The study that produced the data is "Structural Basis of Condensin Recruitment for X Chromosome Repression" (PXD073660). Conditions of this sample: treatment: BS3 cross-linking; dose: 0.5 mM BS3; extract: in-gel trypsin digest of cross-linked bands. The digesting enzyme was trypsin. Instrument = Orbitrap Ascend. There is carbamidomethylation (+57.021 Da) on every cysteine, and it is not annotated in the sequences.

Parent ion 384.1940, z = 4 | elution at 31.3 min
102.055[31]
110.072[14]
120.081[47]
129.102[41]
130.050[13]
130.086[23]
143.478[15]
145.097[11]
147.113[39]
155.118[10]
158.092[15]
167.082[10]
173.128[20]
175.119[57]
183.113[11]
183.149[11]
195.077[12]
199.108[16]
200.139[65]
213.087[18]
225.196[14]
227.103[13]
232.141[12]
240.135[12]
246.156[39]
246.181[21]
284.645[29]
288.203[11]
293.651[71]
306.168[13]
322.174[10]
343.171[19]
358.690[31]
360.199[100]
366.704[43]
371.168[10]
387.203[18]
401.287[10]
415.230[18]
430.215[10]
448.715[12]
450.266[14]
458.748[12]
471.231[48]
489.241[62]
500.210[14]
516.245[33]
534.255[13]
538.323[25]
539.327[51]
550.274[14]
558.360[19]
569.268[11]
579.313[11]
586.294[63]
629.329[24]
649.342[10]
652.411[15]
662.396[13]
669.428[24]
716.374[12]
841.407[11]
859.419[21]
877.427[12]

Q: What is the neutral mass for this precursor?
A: The neutral mass is 1532.747 Da, from (m/z − 1.00728) × 4.

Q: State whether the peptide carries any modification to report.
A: No.

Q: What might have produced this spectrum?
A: EKFEIETAPENAR, probability 0.99

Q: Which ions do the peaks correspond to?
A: a1 at 102.055 | imm(F) at 120.081 | y1-NH3 at 158.092 | y1 at 175.119 | PE-CO internal at 199.108 | PE internal at 227.103 | b2-H2O at 240.135 | y2 at 246.156 | y5-H2O²⁺ at 284.645 | y5²⁺ at 293.651 | y3-NH3 at 343.171 | y3 at 360.199 | b3-H2O at 387.203 | b7-H2O²⁺ at 430.215 | y4-H2O at 471.231 | y4 at 489.241 | b4-H2O at 516.245 | b4 at 534.255 | y5-NH3 at 569.268 | y5 at 586.294 | b5-H2O at 629.329 | b7-H2O at 859.419 | b7 at 877.427